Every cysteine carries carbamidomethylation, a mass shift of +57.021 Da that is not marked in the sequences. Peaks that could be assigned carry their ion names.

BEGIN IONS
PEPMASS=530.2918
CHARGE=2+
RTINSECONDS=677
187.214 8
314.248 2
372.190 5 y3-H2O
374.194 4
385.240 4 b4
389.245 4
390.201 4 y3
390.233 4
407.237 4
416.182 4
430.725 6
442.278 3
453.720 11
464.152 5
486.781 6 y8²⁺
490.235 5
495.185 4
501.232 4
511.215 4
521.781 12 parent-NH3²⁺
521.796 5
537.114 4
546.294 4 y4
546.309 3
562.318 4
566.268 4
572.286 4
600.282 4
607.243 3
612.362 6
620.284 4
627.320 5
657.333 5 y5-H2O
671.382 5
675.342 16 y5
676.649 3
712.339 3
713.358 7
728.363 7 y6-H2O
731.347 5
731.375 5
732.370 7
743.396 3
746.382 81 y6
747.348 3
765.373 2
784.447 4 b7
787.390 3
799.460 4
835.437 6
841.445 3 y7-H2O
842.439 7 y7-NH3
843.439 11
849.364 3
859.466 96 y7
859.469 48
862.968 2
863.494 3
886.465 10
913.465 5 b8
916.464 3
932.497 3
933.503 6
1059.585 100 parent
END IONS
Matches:
1) SILAERNEK: 99%
Modified residues: none | Elemental formula: C44H78N14O16 | Mass error: -2.8 ppm | Intensity explained: 58% | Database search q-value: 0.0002 | Protein: Trigger factor (tig, Q57DK9) | Observed mass: 1058.569 Da

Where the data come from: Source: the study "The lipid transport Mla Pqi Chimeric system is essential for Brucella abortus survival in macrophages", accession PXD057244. The sample comes from Brucella abortus. Sample conditions: material: cell lysate; extract: Strep-tag affinity pull-down of MpcA (MagStrep XT beads). Digested with trypsin. The instrument used was timsTOF Pro.